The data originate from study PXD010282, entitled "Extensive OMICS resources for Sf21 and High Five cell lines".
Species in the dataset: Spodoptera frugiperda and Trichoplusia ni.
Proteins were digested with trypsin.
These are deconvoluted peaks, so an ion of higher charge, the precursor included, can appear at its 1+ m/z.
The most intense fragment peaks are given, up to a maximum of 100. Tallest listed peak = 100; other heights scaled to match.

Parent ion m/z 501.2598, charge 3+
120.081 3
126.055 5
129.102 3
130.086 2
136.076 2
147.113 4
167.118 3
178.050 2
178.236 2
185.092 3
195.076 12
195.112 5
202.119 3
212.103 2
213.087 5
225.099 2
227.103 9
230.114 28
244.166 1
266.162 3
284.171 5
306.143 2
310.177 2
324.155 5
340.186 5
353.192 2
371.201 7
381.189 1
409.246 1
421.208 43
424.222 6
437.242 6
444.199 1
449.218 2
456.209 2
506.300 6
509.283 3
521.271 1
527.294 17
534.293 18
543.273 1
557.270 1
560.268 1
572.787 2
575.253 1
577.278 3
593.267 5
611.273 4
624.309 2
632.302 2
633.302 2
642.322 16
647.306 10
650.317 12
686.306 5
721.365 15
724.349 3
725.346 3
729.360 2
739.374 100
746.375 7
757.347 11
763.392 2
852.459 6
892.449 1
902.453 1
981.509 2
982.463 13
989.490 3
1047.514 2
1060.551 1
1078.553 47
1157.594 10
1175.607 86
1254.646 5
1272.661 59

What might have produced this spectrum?
TQPPPEIPDGVSHK
Probability: 99%

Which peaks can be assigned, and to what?
y_1-H2O+ 129.102 | y_1-NH3+ 130.086 | y_1+ 147.113 | internal-PP-CO 167.118 | internal-PP 195.112 | a_2+ 202.119 | b_2-H2O+ 212.103 | b_2-NH3+ 213.087 | internal-SH 225.099 | internal-PE 227.103 | b_2+ 230.114 | y_2-H2O+ 266.162 | y_2+ 284.171 | internal-PPE-H2O 306.143 | internal-PPE 324.155 | internal-PEI 340.186 | y_3-H2O+ 353.192 | y_3+ 371.201 | internal-GVSH 381.189 | internal-PPPE 421.208 | b_4+ 424.222 | internal-PPEI 437.242 | internal-PDGVS 456.209 | y_5-H2O+ 509.283 | b_5+ 521.271 | y_5+ 527.294 | internal-PPPEI 534.293 | internal-PDGVSH 593.267 | y_6-H2O+ 624.309 | b_6-H2O+ 632.302 | y_6+ 642.322 | b_6+ 650.317 | y_7-H2O+ 721.365 | y_7+ 739.374 | b_7-NH3+ 746.375 | b_7+ 763.392 | y_8+ 852.459 | y_9+ 981.509 | y_10-H2O+ 1060.551 | y_10+ 1078.553 | y_11-H2O+ 1157.594 | y_11+ 1175.607 | y_12-H2O+ 1254.646 | y_12+ 1272.661

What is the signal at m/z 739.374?
The peak at m/z 739.374 is y_7+: the last 7 residues (PDGVSHK), charge 1+.

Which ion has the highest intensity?
Peak at m/z 739.374, assigned y_7+: the last 7 residues (PDGVSHK), charge 1+.